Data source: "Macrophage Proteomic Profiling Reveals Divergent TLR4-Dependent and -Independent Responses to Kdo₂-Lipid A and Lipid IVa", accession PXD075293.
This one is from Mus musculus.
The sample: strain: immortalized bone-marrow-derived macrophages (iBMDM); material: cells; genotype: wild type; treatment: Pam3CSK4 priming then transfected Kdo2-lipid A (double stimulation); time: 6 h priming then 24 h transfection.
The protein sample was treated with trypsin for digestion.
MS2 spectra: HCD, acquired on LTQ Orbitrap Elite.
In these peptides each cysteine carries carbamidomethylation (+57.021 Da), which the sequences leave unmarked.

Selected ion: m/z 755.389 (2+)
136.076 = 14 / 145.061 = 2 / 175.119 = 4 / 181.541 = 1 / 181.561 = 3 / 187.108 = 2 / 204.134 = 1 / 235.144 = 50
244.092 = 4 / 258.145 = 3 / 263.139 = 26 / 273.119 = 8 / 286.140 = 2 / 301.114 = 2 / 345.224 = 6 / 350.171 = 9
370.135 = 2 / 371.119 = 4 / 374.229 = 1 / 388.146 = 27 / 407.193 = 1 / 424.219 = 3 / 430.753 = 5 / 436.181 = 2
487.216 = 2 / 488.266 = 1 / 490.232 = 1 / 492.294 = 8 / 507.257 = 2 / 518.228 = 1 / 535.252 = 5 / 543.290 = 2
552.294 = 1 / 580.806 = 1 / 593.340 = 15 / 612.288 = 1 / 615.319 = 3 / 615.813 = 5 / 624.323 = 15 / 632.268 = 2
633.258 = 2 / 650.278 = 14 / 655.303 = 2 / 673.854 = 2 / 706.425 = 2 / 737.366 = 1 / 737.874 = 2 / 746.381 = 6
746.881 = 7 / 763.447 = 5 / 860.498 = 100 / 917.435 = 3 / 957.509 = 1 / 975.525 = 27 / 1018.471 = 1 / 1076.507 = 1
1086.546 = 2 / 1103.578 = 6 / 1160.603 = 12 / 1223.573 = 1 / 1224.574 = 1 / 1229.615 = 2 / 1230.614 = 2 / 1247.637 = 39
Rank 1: YVSGQDPGLTFGIR
Probability correct: 0.99
Elemental formula: C68H104N18O21; Share of listed intensity explained: 91%; Cleavages seen: 12 of 13; Protein: Env polypeptide (Q61975); Taxon: Mus musculus; Residues the ladder does not order: G12-I13
Marked peaks: 136.08 Imm-Y, 145.06 int SG, 175.12 y1, 187.11 int VS, 235.14 a2, 244.09 int QD, 263.14 b2, 273.12 int SGQ, 301.11 int GQD, 345.22 y3, 350.17 b3, 388.15 int SGQD, 407.19 b4, 430.75 y8 2+, 488.27 y9 2+, 492.29 y4, 507.26 a5, 518.23 b5-NH3, 535.25 b5, 543.29 y10-H2O 2+, 552.29 y10 2+, 580.81 y11 2+, 593.34 y5, 615.32 y12-H2O 2+, 615.81 y12-NH3 2+, 624.32 y12 2+, 632.27 b6-H2O, 650.28 b6, 673.85 y13 2+, 706.43 y6, 746.38 precursor-H2O 2+, 746.88 precursor-NH3 2+, 763.45 y7, 860.50 y8, 917.44 b9, 957.51 y9-H2O, 975.53 y9, 1103.58 y10, 1160.60 y11, 1230.61 y12-NH3, 1247.64 y12